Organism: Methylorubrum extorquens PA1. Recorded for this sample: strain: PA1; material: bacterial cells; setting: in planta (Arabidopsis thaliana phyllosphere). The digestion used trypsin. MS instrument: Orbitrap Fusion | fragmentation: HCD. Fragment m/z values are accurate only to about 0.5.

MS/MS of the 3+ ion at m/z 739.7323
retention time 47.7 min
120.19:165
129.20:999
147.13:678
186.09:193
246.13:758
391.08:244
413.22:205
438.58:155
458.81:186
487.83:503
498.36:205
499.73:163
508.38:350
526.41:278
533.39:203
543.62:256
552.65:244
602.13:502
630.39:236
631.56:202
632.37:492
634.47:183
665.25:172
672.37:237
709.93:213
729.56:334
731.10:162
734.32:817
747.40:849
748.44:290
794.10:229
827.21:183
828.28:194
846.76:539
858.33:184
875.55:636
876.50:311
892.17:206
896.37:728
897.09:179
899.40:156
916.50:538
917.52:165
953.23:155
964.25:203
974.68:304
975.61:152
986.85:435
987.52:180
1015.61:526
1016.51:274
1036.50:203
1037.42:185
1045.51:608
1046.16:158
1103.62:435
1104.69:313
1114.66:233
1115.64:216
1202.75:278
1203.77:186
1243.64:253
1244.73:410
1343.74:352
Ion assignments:
129.20  y1-H2O
147.13  y1
186.09  b2
246.13  y2
458.81  b8^2
487.83  y9^2
498.36  a5
508.38  b9^2 or b5-H2O
526.41  b5
602.13  y11^2
632.37  y6
747.40  y7
748.44  y7 M+1
846.76  y15^2
875.55  y8
876.50  y8 M+1
896.37  y16^2
899.40  b8-NH3
916.50  b8
917.52  b8 M+1
974.68  y9
975.61  y9 M+1
986.85  b18^2
987.52  a9
1015.61  b9
1045.51  y19^2
1103.62  y10
1104.69  y10 M+1
1114.66  b10
1202.75  y11
1203.77  y11 M+1
1243.64  b11
Top candidate: KGQIVTC[Carbamidomethyl]EVVEVKDSGLEVK - confident, 99%
Mods: carbamidomethylation on C7; Elemental formula: C95H165N25O33S; Cleavages seen: 13 of 19; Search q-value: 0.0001; From protein: 30S ribosomal protein S1 (rpsA, A0A1S1P200); Residues: 459-478; Neutral mass: 2216.175 Da